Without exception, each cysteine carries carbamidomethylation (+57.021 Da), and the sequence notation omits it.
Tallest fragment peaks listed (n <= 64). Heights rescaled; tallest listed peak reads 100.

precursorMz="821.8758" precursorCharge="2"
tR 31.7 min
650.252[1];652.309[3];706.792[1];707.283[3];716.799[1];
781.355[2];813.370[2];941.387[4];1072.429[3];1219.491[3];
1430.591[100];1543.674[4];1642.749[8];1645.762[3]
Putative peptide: VIPNFMCQ(deam)GGDFTR [0.99]
Modified residues: deamidation on Q8 | Formula: C71H107N19O22S2 | Calculated monoisotopic mass: 1641.7279 Da | Mass error: +5.5 ppm | Explained intensity: 96% | Neutral mass: 1641.737 Da
Labelled peaks: 652.309: y6; 706.792: y12-18^2; 707.283: y12-17^2; 781.355: y7; 813.370: prec-17^2; 941.387: y8; 1072.429: y9; 1219.491: y10; 1430.591: y12; 1543.674: y13; 1642.749: prec

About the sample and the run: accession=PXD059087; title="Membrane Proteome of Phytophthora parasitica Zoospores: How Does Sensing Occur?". The sample comes from Phytophthora nicotianae. The study asks which membrane proteins of Phytophthora parasitica zoospores could mediate environmental sensing, and whether they are polarized between flagella and cell body. Flagella and cell bodies were separated by vortexing, enriched for membrane proteins, gel-fractionated into bands and analysed by label-free LC-MS/MS in four biological replicates per fraction. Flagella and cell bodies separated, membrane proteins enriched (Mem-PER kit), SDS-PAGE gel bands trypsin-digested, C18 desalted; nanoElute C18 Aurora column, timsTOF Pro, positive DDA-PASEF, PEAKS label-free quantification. Conditions of this sample: material: zoospore flagella membrane fraction; time: zoospore stage; medium: V8 liquid medium, then 2% water agar for 7 days, zoospores released in water; extract: membrane-enriched (Mem-PER), SDS-PAGE gel band in-gel tryptic digest. Enzyme used for proteolysis: trypsin. Mass spectrometer: timsTOF Pro.